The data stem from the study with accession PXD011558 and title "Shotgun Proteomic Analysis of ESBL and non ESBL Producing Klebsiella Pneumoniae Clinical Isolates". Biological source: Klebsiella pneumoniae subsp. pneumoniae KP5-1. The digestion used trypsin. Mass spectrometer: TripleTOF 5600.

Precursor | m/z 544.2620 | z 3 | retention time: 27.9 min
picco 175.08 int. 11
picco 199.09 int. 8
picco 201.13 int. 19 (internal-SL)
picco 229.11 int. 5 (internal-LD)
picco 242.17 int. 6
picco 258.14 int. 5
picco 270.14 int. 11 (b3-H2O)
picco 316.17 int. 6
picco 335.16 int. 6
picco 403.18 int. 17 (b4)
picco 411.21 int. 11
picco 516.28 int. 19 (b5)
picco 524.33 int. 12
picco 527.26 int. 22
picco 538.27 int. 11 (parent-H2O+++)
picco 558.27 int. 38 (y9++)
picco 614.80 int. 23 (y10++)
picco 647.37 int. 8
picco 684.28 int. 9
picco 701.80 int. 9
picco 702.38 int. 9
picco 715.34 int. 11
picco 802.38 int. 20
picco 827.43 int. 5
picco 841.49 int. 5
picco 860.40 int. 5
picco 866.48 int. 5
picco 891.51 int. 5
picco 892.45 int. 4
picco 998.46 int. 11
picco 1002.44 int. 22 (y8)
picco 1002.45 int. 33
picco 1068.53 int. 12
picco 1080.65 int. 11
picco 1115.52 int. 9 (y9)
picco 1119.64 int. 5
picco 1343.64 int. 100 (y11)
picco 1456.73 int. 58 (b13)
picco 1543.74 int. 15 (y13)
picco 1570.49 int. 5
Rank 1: SSLDIISLEC(cam)HNSR - fairly high
Elemental formula: C66H111N21O25S | Monoisotopic mass: 1629.7781 Da | Intensity explained: 57% | Backbone bonds with an ion: 6 of 13 | Precursor neutral mass: 1629.764 Da